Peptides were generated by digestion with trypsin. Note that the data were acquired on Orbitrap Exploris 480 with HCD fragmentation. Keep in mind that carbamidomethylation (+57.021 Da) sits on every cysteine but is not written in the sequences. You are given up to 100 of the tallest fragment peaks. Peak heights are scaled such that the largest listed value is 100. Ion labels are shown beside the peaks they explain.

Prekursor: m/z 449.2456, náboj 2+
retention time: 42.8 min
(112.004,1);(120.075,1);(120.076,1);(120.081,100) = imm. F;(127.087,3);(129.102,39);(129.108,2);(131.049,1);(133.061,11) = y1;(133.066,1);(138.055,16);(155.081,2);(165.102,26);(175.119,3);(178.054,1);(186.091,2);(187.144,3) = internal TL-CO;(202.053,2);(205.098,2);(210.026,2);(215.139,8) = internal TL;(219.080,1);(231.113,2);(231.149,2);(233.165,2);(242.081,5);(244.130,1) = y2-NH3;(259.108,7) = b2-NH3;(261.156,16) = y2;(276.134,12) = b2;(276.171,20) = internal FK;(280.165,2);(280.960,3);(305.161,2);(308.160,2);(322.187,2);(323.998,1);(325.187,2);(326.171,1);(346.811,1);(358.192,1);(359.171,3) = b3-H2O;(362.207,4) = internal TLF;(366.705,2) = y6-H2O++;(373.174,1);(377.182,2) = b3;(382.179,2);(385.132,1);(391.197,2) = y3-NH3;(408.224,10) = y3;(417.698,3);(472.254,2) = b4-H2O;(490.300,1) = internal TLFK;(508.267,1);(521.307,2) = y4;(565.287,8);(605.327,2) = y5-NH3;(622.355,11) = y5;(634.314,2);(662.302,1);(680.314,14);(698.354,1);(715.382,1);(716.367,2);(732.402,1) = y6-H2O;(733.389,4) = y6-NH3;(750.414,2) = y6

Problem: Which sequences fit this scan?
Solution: {"FQTLFKN": "99%"}

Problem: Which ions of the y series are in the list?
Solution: y1, y2, y3, y4, y5 and y6.

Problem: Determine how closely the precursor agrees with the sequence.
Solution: Calculated m/z 449.2451 implies an error of +1.2 ppm.